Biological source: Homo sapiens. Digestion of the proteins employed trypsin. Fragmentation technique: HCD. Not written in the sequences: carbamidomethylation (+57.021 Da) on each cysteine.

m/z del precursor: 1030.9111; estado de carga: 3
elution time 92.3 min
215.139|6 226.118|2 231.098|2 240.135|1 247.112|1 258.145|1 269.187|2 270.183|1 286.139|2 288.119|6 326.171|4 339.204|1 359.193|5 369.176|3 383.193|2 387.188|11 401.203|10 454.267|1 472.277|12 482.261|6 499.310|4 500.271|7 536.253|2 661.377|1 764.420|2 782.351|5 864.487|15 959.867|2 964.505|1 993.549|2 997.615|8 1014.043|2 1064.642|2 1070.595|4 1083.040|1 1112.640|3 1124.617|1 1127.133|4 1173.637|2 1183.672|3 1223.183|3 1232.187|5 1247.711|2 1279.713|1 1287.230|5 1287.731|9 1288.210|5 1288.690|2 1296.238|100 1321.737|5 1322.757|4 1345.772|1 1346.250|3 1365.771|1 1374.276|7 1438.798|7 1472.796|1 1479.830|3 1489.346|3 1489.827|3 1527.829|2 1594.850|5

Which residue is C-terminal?
The residue is lysine (K).

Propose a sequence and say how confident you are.
ITEGVPQLLIVLTADRSGDDVRNPSVVVK
Assignment confidence: 99%

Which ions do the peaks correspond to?
  1296.24 y(24)++
  472.28 a(5)
  387.19 int. TEGV
  401.20 b(4)
  1287.73 y(24)-NH3++
  997.62 y(9)
  500.27 b(5)
  1438.80 y(27)++
  1374.28 y(26)++
  482.26 b(5)-H2O
  288.12 int. TEG
  215.14 b(2)
  1232.19 b(23)++
  1287.23 y(24)-H2O++
  1070.60 y(20)++
  1127.13 y(21)++
  499.31 y(9)++
  326.17 b(3)-H2O
  1183.67 y(22)++
  1112.64 y(10)
  1489.35 y(28)++
  286.14 int. EGV
  1014.04 y(19)++
  226.12 int. PQ
  1247.71 y(23)++
  231.10 int. TE
  764.42 y(14)++
  383.19 b(4)-H2O
  1064.64 b(10)
  1527.83 y(14)
  339.20 int. PQL
  1345.77 y(25)++
  964.51 y(18)++
  1365.77 y(26)-NH3++
  1472.80 b(28)++

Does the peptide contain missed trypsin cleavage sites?
Number missed: 2, directly after R16 and R22.